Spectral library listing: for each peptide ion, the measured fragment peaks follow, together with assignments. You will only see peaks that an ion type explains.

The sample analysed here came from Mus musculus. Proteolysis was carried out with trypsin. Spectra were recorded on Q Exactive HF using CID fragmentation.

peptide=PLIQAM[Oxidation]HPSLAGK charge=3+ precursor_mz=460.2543
    275.172,10 y3+
    298.175,7 internal-PSL
    324.230,26 b3+
    347.137,4 internal-QAM[Oxidation]
    388.257,9 y4+
    475.289,11 y5+
    495.330,5 a5+
    519.264,8 y10-H2O++
    519.764,29 y10-NH3++
    523.321,6 b5+
    572.338,100 y6+
    606.362,9 b6-CH4SO+
    670.355,5 b6+
    691.386,9 y7-H2O+
    709.400,26 y7+
    779.424,5 a7+
    792.440,17 y8-CH4SO+
    807.417,6 b7+
    856.437,12 y8+
    863.479,41 y9-CH4SO+
    927.475,27 y9+
    1038.507,11 y10-NH3+
    1055.524,18 y10+
    1168.618,20 y11+
    1263.683,9 y12-H2O+
P(correct): 99%

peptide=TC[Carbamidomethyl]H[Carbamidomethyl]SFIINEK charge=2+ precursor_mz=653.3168
    276.156,7 y2+
    373.172,7 y3-NH3+
    390.198,7 y3+
    456.171,21 b3+
    503.282,7 y4+
    514.273,7 y8-NH3++
    525.193,6 b4-H2O+
    543.206,17 b4+
    602.798,22 y9++
    616.365,10 y5+
    644.308,24 p-H2O++
    644.799,7 p-NH3++
    662.270,11 a5+
    672.254,10 b5-H2O+
    690.267,45 b5+
    775.360,13 a6+
    803.349,75 b6+
    833.433,6 y7-NH3+
    850.465,20 y7+
    916.439,21 b7+
    1030.474,26 b8+
    1044.544,100 y8+
P(correct): 90%

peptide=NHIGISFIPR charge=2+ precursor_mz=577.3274
    235.079,10 b2-NH3+
    252.109,13 b2+
    272.173,4 y2+
    365.194,8 b3+
    385.258,2 y3+
    422.213,5 b4+
    520.300,11 y9++
    535.293,3 b5+
    568.313,10 p-H2O++
    619.361,16 y5+
    732.434,3 y6+
    751.390,4 b7-H2O+
    789.463,100 y7+
    902.545,45 y8+
    1153.646,35 p+
P(correct): 99%

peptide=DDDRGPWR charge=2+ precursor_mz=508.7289
    336.189,4 y5++
    458.253,3 y3+
    498.243,1 y4-NH3+
    500.222,3 p-NH3++
    502.186,2 b4+
    515.272,6 y4+
    559.209,2 b5+
    654.346,1 y5-NH3+
    769.375,3 y6-NH3+
    786.397,17 y6+
    814.344,5 a7+
    842.344,3 b7+
    901.427,9 y7+
    1016.454,100 p+
P(correct): 99%